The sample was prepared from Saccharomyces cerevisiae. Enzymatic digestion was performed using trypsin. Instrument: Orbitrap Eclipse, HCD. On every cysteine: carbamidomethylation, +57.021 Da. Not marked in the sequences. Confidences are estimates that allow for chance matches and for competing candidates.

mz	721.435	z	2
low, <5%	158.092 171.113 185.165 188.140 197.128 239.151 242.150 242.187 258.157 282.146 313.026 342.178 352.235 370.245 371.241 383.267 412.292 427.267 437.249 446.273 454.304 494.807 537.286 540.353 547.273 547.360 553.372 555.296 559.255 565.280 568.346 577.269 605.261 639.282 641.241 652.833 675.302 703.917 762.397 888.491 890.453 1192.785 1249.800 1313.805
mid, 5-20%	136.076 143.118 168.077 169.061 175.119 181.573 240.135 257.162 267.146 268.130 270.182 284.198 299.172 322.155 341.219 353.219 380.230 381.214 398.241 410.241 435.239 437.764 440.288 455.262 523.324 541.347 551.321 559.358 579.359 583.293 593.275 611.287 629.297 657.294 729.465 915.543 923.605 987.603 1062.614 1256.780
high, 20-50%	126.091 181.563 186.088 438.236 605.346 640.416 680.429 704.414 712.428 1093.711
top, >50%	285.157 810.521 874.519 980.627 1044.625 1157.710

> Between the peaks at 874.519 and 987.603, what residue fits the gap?
Taking the difference yields 113.084, in agreement with leucine or isoleucine (L/I), residue mass 113.084.

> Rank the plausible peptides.
QGVLGIK(+42.01)VK(+42.01)IM(+15.99)R
Estimated confidence: strong, 90%

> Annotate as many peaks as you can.
y1 (175.12), y2 (322.16), y3 (435.24), y4 (605.35), y5 (704.41), y6 (874.52), y6²⁺ (437.76), y7 (987.60), y8 (1044.63), y9 (1157.71), y9²⁺ (579.36), y10 (1256.78), y11 (1313.81), b2 (186.09), b3 (285.16), b4 (398.24), b5 (455.26), b6 (568.35), y2-CH4SO (258.16), y3-CH4SO (371.24), y4-CH4SO (541.35), y5-CH4SO (640.42), y6-CH4SO (810.52), y7-CH4SO (923.61), y8-CH4SO (980.63), y9-CH4SO (1093.71), y9-CH4SO²⁺ (547.36), y10-CH4SO (1192.79), y11-CH4SO (1249.80), b2-H2O (168.08), b2-NH3 (169.06), b3-H2O (267.15), b3-NH3 (268.13), b4-H2O (380.23), b4-NH3 (381.21), b5-H2O (437.25), b5-NH3 (438.24), b6-NH3 (551.32), a2 (158.09), a3 (257.16), a4 (370.25), a5 (427.27), a6 (540.35), precursor-H2O²⁺ (712.43), internal LG (171.11), internal K(+42.01)V-CO (242.19), internal K(+42.01)V (270.18), internal IK(+42.01) (284.20), internal GIK(+42.01) (341.22), internal IK(+42.01)V (383.27), internal K(+42.01)VK(+42.01) (440.29), internal LGIK(+42.01) (454.30), internal IK(+42.01)VK(+42.01) (553.37), immonium K(ac)-NH3 (126.09), immonium K(ac) (143.12)

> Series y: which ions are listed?
y1, y2, y3, y4, y5, y6, y7, y8, y9, y10 and y11.

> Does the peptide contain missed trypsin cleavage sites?
There are none.

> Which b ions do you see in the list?
b2, b3, b4, b5 and b6.

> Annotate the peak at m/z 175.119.
Ion y1 is the peak at m/z 175.119: the last residue (R), charge 1+.